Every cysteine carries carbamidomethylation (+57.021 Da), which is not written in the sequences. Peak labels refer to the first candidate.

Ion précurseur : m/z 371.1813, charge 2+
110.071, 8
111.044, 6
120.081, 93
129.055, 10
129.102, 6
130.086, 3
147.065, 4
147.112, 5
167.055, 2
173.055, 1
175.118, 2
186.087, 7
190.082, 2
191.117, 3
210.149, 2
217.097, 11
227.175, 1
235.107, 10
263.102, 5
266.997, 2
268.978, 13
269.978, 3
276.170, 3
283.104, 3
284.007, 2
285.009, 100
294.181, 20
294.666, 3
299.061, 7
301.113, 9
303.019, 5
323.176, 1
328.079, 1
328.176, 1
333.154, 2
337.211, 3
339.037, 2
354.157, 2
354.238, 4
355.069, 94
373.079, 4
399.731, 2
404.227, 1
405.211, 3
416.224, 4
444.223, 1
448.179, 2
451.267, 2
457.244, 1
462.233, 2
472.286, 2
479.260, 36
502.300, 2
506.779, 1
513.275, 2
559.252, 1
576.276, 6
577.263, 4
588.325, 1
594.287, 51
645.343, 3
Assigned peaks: 147.112 is y1 +K, 294.181 is y2 +F, 479.260 is y4 +GQ, 594.287 is y5 +N[+0.9840], 263.102 is b2 +FN[+0.9840], 448.179 is b4 +GQ, 129.102 is y1-H2O, 130.086 is y1-NH3, 276.170 is y2-H2O, 404.227 is y3-H2O, 405.211 is y3-NH3, 462.233 is y4-NH3, 577.263 is y5-NH3, 235.107 is a2, 301.113 is internal N[+0.9840]GQ, 333.154 is internal GQF, 120.081 is imm(F)
Best match: FN[+0.9840]GQFK (prob. 95%)
Modifications: deamidation on N2 | Calculated monoisotopic mass: 740.3493 Da | Error: -1.7 ppm | Bond coverage: 4 of 5 | Source protein: Small ribosomal subunit protein eS21 (RPS21, P63220) | Position in protein: 46-51 | Species: Homo sapiens | Precursor neutral mass: 740.348 Da

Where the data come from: In terms of species, the sample is from Homo sapiens. Enzyme used for proteolysis: trypsin. The data were collected using HCD fragmentation.